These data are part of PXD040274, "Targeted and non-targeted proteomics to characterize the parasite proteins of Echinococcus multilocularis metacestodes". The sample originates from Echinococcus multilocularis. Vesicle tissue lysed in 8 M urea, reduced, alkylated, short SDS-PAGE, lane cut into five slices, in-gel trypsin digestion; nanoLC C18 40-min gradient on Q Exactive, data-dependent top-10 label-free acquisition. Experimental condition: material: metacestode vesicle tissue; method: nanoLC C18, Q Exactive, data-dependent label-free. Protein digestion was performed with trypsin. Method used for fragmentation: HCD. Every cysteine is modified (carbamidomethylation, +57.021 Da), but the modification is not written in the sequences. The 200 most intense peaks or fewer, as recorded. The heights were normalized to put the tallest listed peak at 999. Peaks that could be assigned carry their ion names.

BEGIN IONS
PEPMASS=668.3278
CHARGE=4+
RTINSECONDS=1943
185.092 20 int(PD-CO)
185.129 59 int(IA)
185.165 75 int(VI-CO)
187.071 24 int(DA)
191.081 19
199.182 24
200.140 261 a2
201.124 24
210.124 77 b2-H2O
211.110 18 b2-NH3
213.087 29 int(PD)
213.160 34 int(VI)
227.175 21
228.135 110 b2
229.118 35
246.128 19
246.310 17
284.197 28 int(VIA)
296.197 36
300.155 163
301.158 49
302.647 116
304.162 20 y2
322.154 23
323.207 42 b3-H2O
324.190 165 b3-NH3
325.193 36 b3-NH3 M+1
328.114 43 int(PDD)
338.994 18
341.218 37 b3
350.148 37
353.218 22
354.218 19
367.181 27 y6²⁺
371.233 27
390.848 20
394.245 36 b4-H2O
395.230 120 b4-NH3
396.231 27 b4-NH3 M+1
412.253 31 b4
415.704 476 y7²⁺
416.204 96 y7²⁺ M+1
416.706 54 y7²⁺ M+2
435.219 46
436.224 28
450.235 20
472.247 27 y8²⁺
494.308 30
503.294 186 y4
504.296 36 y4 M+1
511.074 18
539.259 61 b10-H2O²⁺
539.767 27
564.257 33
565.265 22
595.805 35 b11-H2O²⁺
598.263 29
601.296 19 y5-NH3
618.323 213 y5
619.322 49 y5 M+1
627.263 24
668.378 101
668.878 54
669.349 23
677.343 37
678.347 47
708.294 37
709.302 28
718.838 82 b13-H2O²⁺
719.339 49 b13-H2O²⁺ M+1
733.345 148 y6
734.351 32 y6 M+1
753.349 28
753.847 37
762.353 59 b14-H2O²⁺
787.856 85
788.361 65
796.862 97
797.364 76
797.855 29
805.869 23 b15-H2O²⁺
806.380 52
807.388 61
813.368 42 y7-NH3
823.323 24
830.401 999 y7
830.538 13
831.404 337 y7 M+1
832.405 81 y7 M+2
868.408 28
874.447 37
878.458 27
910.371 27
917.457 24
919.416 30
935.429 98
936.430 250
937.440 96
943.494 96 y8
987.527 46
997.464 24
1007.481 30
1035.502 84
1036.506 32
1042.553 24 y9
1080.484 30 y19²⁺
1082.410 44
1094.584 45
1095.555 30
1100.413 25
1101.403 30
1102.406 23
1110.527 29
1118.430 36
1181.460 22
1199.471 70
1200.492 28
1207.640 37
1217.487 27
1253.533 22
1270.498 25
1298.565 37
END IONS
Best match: QVIAVACDTHLMDSSVIPDDAKER - very likely, 90%
PTMs: only the fixed ones; Explained intensity: 59%; Bonds covered: 11 of 23; Source protein: alanine transaminase (EmuJ_000475400, A0A068Y5S3); Protein positions: 92-115; Order not fixed by the main ion series: Q1-V2, A6-S15, A21-K22, E23-R24